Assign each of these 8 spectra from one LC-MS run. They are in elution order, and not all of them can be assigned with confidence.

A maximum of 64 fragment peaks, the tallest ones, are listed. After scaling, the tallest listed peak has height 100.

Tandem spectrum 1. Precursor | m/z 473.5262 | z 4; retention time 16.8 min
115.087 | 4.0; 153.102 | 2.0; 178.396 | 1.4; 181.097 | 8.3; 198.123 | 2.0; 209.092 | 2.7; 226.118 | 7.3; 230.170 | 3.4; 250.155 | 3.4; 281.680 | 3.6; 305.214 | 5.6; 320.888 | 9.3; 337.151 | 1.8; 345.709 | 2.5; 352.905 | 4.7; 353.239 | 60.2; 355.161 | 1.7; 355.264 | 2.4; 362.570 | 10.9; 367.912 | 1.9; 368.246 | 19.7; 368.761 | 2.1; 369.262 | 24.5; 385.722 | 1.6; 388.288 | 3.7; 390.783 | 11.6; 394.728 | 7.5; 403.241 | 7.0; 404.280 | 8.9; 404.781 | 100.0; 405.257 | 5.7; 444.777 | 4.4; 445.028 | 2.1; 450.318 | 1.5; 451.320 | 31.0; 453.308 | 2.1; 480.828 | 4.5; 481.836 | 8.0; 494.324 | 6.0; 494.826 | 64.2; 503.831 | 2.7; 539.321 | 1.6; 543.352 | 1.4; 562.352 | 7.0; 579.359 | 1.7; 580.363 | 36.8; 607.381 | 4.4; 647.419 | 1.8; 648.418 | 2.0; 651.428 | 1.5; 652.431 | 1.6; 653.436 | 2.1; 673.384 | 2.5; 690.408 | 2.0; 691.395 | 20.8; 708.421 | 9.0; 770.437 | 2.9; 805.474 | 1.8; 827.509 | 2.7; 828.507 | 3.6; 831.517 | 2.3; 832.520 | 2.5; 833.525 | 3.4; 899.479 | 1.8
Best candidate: [+304.2071]-K[+304.2071]APT[+79.9663]PQEK[+304.2071] [99%]
Measured neutral mass: 1890.076 Da | Residues whose order the peaks leave open: none
Peak labels: y1 +K[+304.2071] 451.320 | y2 +E 580.363 | y3 +Q 708.421 | y4 +P 805.474 | y4++ 403.241 | b1++ +[+304.2071]-K[+304.2071] 369.262 | b2++ +A 404.781 | b3++ +P 453.308 | y2-H2O 562.352 | y2-H2O++ 281.680 | y3-H2O 690.408 | y3-NH3 691.395 | y3-H2O++ 345.709 | y4-NH3++ 394.728 | b4-H3PO4++ 494.826 | b5-H3PO4++ 543.352 | b6-H3PO4++ 607.381 | int PQ-CO 198.123 | int PQ 226.118 | int PQE-H2O 337.151 | int PQE 355.161 | whole tag 305.214

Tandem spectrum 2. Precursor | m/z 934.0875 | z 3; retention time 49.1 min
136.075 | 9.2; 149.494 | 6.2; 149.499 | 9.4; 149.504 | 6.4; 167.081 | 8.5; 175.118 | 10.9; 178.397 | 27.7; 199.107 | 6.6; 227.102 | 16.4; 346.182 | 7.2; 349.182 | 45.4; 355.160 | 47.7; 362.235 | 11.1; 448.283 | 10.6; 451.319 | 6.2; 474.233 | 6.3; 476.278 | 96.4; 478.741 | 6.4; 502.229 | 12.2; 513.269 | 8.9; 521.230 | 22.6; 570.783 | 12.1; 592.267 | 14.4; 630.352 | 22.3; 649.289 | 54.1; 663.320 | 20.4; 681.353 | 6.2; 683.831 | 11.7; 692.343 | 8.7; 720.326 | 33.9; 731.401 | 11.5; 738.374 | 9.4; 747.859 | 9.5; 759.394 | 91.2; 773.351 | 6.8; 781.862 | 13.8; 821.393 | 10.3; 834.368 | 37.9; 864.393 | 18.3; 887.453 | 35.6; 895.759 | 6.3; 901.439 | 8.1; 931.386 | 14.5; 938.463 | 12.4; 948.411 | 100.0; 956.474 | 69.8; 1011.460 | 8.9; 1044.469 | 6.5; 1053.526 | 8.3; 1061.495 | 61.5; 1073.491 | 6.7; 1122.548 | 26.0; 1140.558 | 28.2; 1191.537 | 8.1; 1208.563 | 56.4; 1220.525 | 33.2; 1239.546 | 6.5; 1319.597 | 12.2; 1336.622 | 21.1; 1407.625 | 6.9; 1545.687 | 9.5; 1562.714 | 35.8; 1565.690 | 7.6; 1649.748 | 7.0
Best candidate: [+304.2071]-GNPGEQS[+79.9663]PSPEQFINNAGAGDSSR [99%]
Measured neutral mass: 2799.241 Da | Residues whose order the peaks leave open: P3-G4, S7-P8, P10-E11, G20-D21
Peak labels: y1 +R 175.118 | y3 +SS 349.182 | y5 +GD 521.230 | y6 +A 592.267 | y7 +G 649.289 | y8 +A 720.326 | y9 +N 834.368 | y10 +N 948.411 | y11 +I 1061.495 | y12 +F 1208.563 | y13 +Q 1336.622 | y15 +PE 1562.714 | y15++ 781.862 | y16 +S 1649.748 | b1 +[+304.2071]-G 362.235 | b2 +N 476.278 | b4 +PG 630.352 | b5 +E 759.394 | b6 +Q 887.453 | y10-NH3 931.386 | y11-NH3 1044.469 | y12-NH3 1191.537 | y13-NH3 1319.597 | y15-NH3 1545.687 | y15-NH3++ 773.351 | b7-H3PO4 956.474 | b8-H3PO4 1053.526 | b9-H3PO4 1140.558 | b9-H2O 1220.525 | a2 448.283 | a5 731.401 | int PE-CO 199.107 | int PE 227.102 | int PEQ 355.160 | int PEQF 502.229
Probably co-isolated: [+304.2071]-GFGDGYNGYGGGPGGGNFGGSPGYGGGR (3+), giving y4 346.182 | y7 663.320 | b4 681.353 | b5 738.374 | y10 864.393 | b6 901.439 | y11 1011.460 | y14 1239.546

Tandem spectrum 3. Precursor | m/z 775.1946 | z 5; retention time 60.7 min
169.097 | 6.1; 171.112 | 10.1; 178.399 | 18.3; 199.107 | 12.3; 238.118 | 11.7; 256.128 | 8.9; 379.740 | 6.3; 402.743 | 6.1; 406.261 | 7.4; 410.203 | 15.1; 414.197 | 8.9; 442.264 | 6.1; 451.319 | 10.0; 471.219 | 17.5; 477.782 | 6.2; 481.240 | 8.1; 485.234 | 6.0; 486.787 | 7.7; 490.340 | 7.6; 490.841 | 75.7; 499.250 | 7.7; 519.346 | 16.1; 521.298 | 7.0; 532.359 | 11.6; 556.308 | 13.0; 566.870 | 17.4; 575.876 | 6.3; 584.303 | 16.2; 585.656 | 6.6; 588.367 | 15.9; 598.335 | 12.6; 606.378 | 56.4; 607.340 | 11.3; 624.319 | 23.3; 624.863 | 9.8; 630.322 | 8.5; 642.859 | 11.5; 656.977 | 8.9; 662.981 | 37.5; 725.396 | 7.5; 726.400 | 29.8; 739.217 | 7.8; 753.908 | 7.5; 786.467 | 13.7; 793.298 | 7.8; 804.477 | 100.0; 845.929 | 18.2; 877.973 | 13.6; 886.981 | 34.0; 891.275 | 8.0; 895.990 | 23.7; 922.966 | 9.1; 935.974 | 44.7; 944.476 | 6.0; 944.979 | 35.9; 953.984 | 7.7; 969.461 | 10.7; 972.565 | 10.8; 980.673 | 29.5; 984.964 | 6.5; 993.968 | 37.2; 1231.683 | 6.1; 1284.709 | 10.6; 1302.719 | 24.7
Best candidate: [+304.2071]-TLSPTPASATAPTSQGIPTS[+79.9663]DEEST[+79.9663]PK[+304.2071]K[+304.2071] [90%]; alternatively [+304.2071]-TLSPTPASATAPTSQGIPTS[+79.9663]DEES[+79.9663]TPK[+304.2071]K[+304.2071] [5%]
Measured neutral mass: 3870.937 Da | Residues whose order the peaks leave open: P4-T5, P6-A7, S8-T10, P12-I17, P18-D21, S24-T25, P26-K27
Peak labels, assuming the first: y1 +K[+304.2071] 451.319 | y3 +PK[+304.2071] 980.673 | y3++ 490.841 | y5++ +ST[+79.9663] 624.863 | y7++ +EE 753.908 | y11++ 993.968 | y11+++ 662.981 | b1 +[+304.2071]-T 406.261 | b2 +L 519.346 | b3 +S 606.378 | b5 +PT 804.477 | b7 +PA 972.565 | b10 +SAT 1231.683 | b11 +A 1302.719 | y4-H3PO4++ 532.359 | y5-H3PO4++ 575.876 | y9-H3PO4++ 845.929 | y11-H3PO4++ 944.979 | y11-H2O++ 984.964 | b3-H2O 588.367 | b5-H2O 786.467 | b11-H2O 1284.709 | int PA 169.097 | int GI 171.112 | int PT 199.107 | int PAS-H2O 238.118 | int PAS 256.128 | int PTSQ 414.197 | int PTSQG 471.219 | int PASATA 499.250 | int PTSQGI 584.303 | int PTS[+79.9663]DEE 739.217

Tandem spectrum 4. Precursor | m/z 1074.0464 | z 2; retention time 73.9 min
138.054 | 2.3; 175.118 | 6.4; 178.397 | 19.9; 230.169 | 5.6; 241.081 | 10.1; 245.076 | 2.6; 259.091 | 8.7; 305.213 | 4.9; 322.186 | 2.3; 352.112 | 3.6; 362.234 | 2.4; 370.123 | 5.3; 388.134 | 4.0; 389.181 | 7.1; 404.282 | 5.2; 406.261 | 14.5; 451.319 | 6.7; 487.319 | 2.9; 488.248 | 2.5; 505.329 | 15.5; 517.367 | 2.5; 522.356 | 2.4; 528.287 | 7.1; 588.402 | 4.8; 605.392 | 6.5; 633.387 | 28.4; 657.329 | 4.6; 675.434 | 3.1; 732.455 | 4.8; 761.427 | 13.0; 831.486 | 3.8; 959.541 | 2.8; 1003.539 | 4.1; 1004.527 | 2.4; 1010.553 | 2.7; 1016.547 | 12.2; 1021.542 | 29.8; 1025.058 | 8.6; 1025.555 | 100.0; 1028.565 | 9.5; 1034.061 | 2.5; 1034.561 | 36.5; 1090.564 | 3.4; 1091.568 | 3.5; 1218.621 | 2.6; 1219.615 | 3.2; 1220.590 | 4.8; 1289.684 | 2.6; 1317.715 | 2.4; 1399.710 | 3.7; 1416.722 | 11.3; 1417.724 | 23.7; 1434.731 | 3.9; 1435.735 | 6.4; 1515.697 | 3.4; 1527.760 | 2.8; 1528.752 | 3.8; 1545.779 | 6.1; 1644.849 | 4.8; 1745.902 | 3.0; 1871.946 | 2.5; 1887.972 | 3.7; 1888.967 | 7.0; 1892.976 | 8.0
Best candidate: [+304.2071]-TVQPTQS[+79.9663]PYPTQLFR [99%]
Measured neutral mass: 2146.078 Da | Residues whose order the peaks leave open: P4-T5, P8-Y9, P10-L13
Peak labels: y1 +R 175.118 | y2 +F 322.186 | y6 761.427 | y8 +PY 1021.542 | b1 +[+304.2071]-T 406.261 | b2 +V 505.329 | b3 +Q 633.387 | b5 +PT 831.486 | b6 +Q 959.541 | y8-H2O 1003.539 | y9-H3PO4 1090.564 | y10-H3PO4 1218.621 | y12-H3PO4 1416.722 | b2-H2O 487.319 | b7-H3PO4 1028.565 | a3 605.392 | parent-H3PO4++ 1025.058 | whole tag 305.213 | y9-H3PO4 M+1 1091.568 | y10-H3PO4 M+1 1219.615

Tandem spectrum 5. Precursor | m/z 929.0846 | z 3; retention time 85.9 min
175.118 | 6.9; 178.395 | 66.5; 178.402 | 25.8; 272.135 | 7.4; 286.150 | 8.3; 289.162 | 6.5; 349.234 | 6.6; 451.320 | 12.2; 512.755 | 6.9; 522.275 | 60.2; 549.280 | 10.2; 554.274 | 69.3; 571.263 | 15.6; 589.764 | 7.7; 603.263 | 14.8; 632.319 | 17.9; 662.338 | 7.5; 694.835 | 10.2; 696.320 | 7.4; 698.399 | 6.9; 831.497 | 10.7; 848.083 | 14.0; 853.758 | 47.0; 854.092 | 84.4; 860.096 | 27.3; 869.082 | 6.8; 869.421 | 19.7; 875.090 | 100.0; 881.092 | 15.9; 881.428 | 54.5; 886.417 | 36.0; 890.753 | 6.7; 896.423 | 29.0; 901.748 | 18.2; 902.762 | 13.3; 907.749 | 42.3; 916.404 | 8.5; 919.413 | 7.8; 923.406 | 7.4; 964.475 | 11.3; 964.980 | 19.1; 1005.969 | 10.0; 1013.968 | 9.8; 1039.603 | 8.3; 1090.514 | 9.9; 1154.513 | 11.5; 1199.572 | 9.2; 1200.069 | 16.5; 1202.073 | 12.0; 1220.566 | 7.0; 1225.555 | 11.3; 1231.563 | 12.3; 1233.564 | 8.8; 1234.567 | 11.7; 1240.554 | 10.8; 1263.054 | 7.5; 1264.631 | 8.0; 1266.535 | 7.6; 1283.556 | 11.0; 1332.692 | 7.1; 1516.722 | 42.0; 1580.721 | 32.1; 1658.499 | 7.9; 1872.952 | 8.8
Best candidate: [+304.2071]-EM[+15.9949]DTART[+79.9663]PLSEAEFEEIM[+15.9949]NR [85%]; alternatively [+304.2071]-EM[+15.9949]DT[+79.9663]ARTPLSEAEFEEIM[+15.9949]NR [5%]
Measured neutral mass: 2784.232 Da | Residues whose order the peaks leave open: E1-D3, T4-R6, P8-S10, A12-E13, F14-E16, I17-M18
Peak labels, assuming the first: y1 +R 175.118 | y2 +N 289.162 | y4 +IM[+15.9949] 549.280 | y9 1154.513 | y10 +E 1283.556 | y13 +PLS 1580.721 | b3 +[+304.2071]-EM[+15.9949]D 696.320 | b6++ +TAR 512.755 | b7++ +T[+79.9663] 603.263 | b13++ 916.404 | y2-NH3 272.135 | y9-CH4SO 1090.514 | y10-NH3 1266.535 | y13-CH4SO 1516.722 | b3-CH4SO 632.319 | b7-H3PO4++ 554.274 | parent-H3PO4+++ 896.423 | parent-CH4SO+++ 907.749 | parent-NH3+++ 923.406

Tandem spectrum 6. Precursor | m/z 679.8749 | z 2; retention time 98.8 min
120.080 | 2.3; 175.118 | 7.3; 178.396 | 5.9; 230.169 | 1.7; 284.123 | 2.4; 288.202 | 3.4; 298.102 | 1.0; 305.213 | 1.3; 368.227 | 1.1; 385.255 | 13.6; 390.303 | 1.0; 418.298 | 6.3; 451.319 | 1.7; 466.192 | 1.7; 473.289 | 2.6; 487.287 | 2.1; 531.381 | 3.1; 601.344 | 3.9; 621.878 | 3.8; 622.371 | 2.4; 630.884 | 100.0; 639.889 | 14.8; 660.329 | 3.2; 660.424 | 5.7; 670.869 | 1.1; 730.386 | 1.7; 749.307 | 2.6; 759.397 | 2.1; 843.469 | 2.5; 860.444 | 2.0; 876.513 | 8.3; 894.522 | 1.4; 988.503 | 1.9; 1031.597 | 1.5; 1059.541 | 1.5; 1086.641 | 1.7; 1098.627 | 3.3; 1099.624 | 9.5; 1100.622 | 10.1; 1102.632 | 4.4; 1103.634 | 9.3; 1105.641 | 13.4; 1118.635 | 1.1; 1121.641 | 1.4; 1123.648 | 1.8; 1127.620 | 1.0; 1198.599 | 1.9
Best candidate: [+304.2071]-LIEFS[+79.9663]PLR [99%]
Measured neutral mass: 1357.735 Da | Residues whose order the peaks leave open: F4-S5
Peak labels: y1 +R 175.118 | y2 +L 288.202 | y3 +P 385.255 | b1 +[+304.2071]-L 418.298 | b2 +I 531.381 | b3 +E 660.424 | y3-NH3 368.227 | y5-H3PO4 601.344 | y6-H3PO4 730.386 | y7-H3PO4 843.469 | b5-H3PO4 876.513 | b7-H3PO4 1086.641 | a1 390.303 | parent-H3PO4++ 630.884 | parent-H2O++ 670.869 | Imm-F 120.080 | whole tag 305.213

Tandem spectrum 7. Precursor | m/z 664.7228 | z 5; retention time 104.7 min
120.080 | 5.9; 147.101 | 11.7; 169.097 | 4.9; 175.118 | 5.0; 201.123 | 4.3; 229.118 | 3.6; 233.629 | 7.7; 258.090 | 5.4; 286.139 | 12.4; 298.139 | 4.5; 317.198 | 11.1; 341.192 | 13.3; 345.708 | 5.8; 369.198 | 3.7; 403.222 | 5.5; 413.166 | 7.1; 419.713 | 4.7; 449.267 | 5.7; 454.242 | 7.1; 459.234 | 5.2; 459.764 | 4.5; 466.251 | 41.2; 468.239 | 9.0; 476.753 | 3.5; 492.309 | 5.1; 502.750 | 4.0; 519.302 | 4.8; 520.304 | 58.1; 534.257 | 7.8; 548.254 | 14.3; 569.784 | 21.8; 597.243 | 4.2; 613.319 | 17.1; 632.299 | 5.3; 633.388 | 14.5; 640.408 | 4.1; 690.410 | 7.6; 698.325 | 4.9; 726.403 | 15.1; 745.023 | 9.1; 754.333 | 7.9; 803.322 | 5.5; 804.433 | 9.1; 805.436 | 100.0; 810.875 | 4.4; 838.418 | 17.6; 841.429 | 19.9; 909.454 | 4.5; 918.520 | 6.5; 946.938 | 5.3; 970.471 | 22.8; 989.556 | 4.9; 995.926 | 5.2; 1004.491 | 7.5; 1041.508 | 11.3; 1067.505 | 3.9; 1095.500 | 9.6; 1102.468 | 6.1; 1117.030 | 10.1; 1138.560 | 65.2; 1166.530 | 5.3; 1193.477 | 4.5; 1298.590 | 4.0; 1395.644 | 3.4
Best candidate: [+304.2071]-GSALGDLAPSRPPSFS[+79.9663]PC[+57.0215]PAEDLFPGHR [70%]; alternatively [+304.2071]-GSALGDLAPSRPPS[+79.9663]FSPC[+57.0215]PAEDLFPGHR [25%]
Measured neutral mass: 3318.578 Da
Peak labels, assuming the first: y1 +R 175.118 | y3 +GH 369.198 | y4 +P 466.251 | y4++ 233.629 | y5 +F 613.319 | y6 +L 726.403 | y7 +D 841.429 | y8 +E 970.471 | y9 +A 1041.508 | y10 +P 1138.560 | y10++ 569.784 | y11 +C[+57.0215] 1298.590 | y12 +P 1395.644 | y12++ 698.325 | y17++ 995.926 | b2 +[+304.2071]-GS 449.267 | b3 +A 520.304 | b4 +L 633.388 | b5 +G 690.410 | b6 +D 805.436 | b7 +L 918.520 | b8 +A 989.556 | y17-H3PO4++ 946.938 | y20-H3PO4++ 1117.030 | a3 492.309 | int AP 169.097 | int DL-CO 201.123 | int DL 229.118 | int PC[+57.0215] 258.090 | int LGD 286.139 | int PAE 298.139 | int PSR 341.192 | int PAED 413.166 | Imm-F 120.080

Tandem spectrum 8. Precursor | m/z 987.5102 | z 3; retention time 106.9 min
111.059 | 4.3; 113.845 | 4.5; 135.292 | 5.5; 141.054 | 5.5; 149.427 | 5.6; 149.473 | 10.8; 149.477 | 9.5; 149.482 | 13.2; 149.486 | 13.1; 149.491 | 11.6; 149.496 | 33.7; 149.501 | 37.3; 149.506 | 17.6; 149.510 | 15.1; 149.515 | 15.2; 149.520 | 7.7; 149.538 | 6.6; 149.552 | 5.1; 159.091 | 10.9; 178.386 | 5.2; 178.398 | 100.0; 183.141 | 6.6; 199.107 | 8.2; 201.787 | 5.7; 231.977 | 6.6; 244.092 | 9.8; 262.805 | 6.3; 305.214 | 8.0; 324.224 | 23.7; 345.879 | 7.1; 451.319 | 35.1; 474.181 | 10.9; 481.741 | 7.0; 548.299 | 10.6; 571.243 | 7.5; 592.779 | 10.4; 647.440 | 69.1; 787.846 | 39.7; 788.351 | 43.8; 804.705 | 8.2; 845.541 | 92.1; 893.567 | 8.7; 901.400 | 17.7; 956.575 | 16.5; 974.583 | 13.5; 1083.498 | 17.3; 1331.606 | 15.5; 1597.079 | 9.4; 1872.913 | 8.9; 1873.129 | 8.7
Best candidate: [+304.2071]-SSS[+79.9663]PSASLTENELLWEPTPVK[+304.2071] [65%]; alternatively [+304.2071]-SS[+79.9663]SPSASLTENELLWEPTPVK[+304.2071] [15%]; alternatively [+304.2071]-SSSPS[+79.9663]ASLTENELLWEPTPVK[+304.2071] [5%]; alternatively anything else [15%]
Measured neutral mass: 2959.509 Da
Peak labels, assuming the first: y1 +K[+304.2071] 451.319 | y3 +PV 647.440 | y3++ 324.224 | y5 +PT 845.541 | y6 +E 974.583 | b6 901.400 | b10 1331.606 | y6-H2O 956.575 | b3-H3PO4 548.299 | b8-H2O 1083.498 | int TENE 474.181 | Imm-W 159.091 | whole tag 305.214

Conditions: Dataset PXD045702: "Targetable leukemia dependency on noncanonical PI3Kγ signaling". This one is from Homo sapiens. The study examines the dependency of acute leukemia cells on noncanonical PI3Kγ signaling, including PAK1 as a substrate, and the effects of the PI3Kγ inhibitor eganelisib. These runs are two injections of one TMTpro-18plex multiplexed phosphopeptide-enriched sample, so the conditions are mixed within each run. Protease for the digest: trypsin. The instrument in this experiment was Orbitrap Fusion Lumos; ions were fragmented by HCD.